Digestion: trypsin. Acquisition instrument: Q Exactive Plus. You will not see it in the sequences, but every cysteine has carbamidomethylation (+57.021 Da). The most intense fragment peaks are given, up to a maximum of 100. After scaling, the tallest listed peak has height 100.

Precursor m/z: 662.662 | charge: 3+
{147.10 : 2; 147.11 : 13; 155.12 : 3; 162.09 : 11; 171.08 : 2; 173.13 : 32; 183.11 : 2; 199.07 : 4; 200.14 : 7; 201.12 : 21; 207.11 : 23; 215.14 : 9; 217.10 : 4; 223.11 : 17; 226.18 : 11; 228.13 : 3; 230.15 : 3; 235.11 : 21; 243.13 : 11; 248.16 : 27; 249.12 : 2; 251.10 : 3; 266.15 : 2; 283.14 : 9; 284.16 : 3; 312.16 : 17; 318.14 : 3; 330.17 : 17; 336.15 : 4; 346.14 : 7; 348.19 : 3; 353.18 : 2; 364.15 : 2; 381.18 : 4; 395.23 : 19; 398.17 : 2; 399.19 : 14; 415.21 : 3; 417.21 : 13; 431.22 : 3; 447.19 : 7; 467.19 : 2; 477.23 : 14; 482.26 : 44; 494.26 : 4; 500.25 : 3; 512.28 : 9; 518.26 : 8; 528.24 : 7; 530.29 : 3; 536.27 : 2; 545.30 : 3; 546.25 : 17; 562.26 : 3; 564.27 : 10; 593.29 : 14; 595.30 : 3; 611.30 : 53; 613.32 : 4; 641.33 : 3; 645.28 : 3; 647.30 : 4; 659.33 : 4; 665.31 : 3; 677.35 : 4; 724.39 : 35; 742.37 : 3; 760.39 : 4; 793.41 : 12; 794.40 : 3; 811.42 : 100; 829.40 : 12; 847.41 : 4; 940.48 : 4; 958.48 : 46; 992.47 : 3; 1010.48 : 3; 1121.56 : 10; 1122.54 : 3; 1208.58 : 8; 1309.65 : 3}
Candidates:
1. FSLESLTSYFSIESFTK, probability 0.99
Molecular formula: C93H136N18O30
Calculated monoisotopic mass: 1984.9670 Da
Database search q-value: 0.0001
Stretches of unproven order: F1-S2
Explained peaks: y1 at 147.11, y2 at 248.16, y3 at 395.23, y4 at 482.26, y5 at 611.30, y6 at 724.39, y7 at 811.42, y8 at 958.48, y9 at 1121.56, y10 at 1208.58, b2 at 235.11, b3 at 348.19, b4 at 477.23, b5 at 564.27, b6 at 677.35, y2-H2O at 230.15, y5-H2O at 593.29, y7-H2O at 793.41, y7-NH3 at 794.40, y8-H2O at 940.48, b2-H2O at 217.10, b5-H2O at 546.25, b6-H2O at 659.33, b7-H2O at 760.39, b8-H2O at 847.41, b9-H2O at 1010.48, a2 at 207.11, a5 at 536.27, SL-CO internal at 173.13, SL-H2O internal at 183.11, SL internal at 201.12, LT internal at 215.14, SY-CO internal at 223.11, LE internal at 243.13, FT internal at 249.12, SY internal at 251.10, SFT-H2O internal at 318.14, SFT internal at 336.15, ESF-H2O internal at 346.14, ESF internal at 364.15, SYF internal at 398.17